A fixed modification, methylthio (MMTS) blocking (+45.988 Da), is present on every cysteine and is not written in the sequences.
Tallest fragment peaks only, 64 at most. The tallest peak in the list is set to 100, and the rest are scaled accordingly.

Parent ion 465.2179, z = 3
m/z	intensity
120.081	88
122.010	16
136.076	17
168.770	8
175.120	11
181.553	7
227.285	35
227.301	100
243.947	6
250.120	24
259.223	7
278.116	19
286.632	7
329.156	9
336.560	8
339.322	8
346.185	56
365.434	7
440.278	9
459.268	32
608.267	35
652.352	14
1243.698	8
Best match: NYLTFFCLGNR
How sure: confident, 99%
Runners-up: none
Chemical formula: C63H92N16O16S2
Precursor error: +0.0 ppm
Intensity explained: 55%
Bonds covered: 5 of 10
Fragment ions: 175.12 y1, 346.19 y3, 459.27 y4, 608.27 y5, 278.12 b2, 329.16 y3-17, 250.12 a2, 120.08 imm F, 136.08 imm Y

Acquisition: The sample was prepared from Arabidopsis thaliana. Proteins were cut into peptides with trypsin. Mass spectrometer Orbitrap Exploris 480, fragmentation HCD.